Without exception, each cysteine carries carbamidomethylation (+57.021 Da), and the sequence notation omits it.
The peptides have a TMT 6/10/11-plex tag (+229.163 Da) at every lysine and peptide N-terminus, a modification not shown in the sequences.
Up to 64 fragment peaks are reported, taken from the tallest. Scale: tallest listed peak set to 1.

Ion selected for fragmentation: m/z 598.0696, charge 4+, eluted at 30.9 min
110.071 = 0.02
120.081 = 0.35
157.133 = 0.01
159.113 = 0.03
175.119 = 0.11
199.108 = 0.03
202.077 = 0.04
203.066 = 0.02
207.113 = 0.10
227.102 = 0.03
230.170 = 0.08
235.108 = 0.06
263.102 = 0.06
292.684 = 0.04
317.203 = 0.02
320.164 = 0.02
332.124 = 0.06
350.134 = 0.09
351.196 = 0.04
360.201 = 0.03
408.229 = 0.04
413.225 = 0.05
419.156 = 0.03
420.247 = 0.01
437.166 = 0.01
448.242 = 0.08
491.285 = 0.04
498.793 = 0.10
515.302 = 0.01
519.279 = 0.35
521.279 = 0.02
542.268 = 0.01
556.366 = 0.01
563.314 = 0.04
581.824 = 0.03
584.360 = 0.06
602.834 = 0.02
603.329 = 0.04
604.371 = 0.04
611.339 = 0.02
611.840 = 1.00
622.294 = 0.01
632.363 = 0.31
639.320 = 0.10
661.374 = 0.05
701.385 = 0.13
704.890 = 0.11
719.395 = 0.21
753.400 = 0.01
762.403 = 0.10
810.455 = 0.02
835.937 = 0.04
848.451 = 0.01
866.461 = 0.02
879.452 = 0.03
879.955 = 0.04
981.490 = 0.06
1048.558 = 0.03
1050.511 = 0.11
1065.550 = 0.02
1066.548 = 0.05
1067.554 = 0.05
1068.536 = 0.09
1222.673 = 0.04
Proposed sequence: SMAISFDSVPEKPETHR, 99%
PTMs: only the fixed ones
Calculated monoisotopic mass: 2388.2513 Da
Matched intensity: 89%
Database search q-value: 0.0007
Order taken from the database: T15-H16
Fragment matches:
- 175.12: y1
- 413.23: y3
- 542.27: y4
- 639.32: y5
- 320.16: y5 2+
- 498.79: y6 2+
- 563.31: y7 2+
- 1222.67: y8
- 611.84: y8 2+
- 408.23: y8 3+
- 661.37: y9 2+
- 704.89: y10 2+
- 762.40: y11 2+
- 835.94: y12 2+
- 879.45: y13 2+
- 317.20: b1
- 448.24: b2
- 519.28: b3
- 632.36: b4
- 719.40: b5
- 866.46: b6
- 981.49: b7
- 622.29: y5-NH3
- 602.83: y8-H2O 2+
- 603.33: y8-NH3 2+
- 753.40: y11-H2O 2+
- 701.39: b5-H2O
- 848.45: b6-H2O
- 1050.51: b8-H2O
- 420.25: a2
- 491.29: a3
- 604.37: a4
- 199.11: internal PE-CO
- 203.07: internal DS
- 207.11: internal SF-CO
- 227.10: internal PE
- 235.11: internal SF
- 263.10: internal FD
- 332.12: internal SFD-H2O
- 350.13: internal SFD
- 437.17: internal SFDS
- 584.36: internal PEK
- 810.46: internal PEKPE
- 110.07: Imm-H
- 120.08: Imm-F
- 230.17: tag ion
- 879.96: y13 2+ 13C

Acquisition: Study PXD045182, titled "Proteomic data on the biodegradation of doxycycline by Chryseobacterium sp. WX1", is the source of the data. Source species: Chryseobacterium sp. P567. The sample: strain: WX1; material: cells; time: 24 h; medium: doxycycline degradation medium. The protease here was trypsin. Tandem mass spectra were obtained on Orbitrap Exploris 480 by means of HCD fragmentation.